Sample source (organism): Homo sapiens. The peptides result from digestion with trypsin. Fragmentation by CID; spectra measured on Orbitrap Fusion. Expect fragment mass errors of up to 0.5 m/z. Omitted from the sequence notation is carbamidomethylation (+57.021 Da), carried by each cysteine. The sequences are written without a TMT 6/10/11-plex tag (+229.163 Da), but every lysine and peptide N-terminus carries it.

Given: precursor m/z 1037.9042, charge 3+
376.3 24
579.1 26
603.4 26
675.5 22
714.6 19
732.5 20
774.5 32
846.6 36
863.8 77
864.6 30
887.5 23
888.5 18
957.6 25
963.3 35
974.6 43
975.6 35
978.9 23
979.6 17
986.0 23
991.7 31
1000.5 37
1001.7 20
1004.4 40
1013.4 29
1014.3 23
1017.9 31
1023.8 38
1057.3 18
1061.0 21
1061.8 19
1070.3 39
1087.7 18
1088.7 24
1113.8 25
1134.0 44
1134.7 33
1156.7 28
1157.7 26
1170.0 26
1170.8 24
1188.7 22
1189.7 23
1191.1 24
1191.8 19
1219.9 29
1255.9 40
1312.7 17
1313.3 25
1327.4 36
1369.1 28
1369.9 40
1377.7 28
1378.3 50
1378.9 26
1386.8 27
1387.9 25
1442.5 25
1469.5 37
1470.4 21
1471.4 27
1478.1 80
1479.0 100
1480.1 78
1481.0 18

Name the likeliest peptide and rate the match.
{"ETSQVILRPSSSPNPTTIQNENLK": "almost certain, 99%"}

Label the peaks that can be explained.
376.3  y1
579.1  b8 2+
603.4  y3
675.5  b4
714.6  b11 2+ or y4-H2O
732.5  y4
774.5  b5
846.6  y5
863.8  b14 2+
887.5  b6
957.6  y6-NH3
974.6  y6
978.9  y16 2+
1000.5  b7
1001.7  b7 iso1
1013.4  b17 2+
1087.7  y7
1134.0  b19 2+
1156.7  b8
1157.7  b8 iso1
1170.0  y19 2+
1188.7  y8
1191.1  b20 2+
1377.7  y23 2+
1386.8  y10
1387.9  y10 iso1

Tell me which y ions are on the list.
y1, y3, y4, y5, y6, y7, y8, y10, y16, y19 and y23.

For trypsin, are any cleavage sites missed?
None.